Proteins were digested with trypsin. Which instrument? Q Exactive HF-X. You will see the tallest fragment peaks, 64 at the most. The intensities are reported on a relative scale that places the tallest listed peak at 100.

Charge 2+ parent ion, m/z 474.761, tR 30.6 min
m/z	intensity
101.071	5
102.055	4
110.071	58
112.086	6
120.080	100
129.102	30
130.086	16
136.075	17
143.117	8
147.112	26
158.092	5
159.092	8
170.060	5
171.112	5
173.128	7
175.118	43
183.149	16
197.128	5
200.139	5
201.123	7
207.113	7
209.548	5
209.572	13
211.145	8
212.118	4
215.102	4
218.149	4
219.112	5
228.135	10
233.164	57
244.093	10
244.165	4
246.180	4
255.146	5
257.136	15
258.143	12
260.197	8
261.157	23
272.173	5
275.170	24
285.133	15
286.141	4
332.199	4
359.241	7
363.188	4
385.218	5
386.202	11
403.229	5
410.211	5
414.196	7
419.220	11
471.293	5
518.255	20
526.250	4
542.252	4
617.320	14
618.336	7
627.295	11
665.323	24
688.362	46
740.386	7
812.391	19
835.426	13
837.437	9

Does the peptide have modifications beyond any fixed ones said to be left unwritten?
No, none.

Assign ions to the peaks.
147.112 = y1, 275.170 = y2, 403.229 = y3, 518.255 = y4, 617.320 = y5, 688.362 = y6, 835.426 = y7, 261.157 = b2, 332.199 = b3, 129.102 = y1-18, 130.086 = y1-17, 258.143 = y2-17, 385.218 = y3-18, 386.202 = y3-17, 233.164 = a2, 143.117 = int(AV-28), 171.112 = int(AV), 215.102 = int(VD), 219.112 = int(FA), 244.093 = int(DQ), 286.141 = int(AVD), 414.196 = int(AVDQ), 101.071 = imm(Q), 120.080 = imm(F)

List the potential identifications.
LFAVDQQK (0.99)